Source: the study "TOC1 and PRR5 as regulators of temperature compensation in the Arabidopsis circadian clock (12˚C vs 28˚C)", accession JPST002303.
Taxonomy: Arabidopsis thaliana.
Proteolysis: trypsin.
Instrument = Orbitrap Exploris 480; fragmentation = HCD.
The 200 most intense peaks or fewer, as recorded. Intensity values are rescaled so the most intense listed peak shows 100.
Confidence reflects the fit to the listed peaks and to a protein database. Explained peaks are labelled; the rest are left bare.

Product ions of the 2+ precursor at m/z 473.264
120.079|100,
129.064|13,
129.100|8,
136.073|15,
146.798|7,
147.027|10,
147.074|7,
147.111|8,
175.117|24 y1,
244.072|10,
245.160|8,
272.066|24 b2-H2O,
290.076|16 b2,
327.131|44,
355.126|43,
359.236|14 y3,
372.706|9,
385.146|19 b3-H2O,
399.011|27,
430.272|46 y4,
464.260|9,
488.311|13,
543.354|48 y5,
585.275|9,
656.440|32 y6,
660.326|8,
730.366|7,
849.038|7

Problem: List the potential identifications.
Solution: EC[+57.0215]LLAALR (near certain)

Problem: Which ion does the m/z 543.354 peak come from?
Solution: The peak at m/z 543.354 is assigned to y5, which represents the last 5 residues (LAALR), charge 1+.

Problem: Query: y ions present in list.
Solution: y1, y3, y4, y5 and y6.

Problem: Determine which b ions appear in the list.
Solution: b2.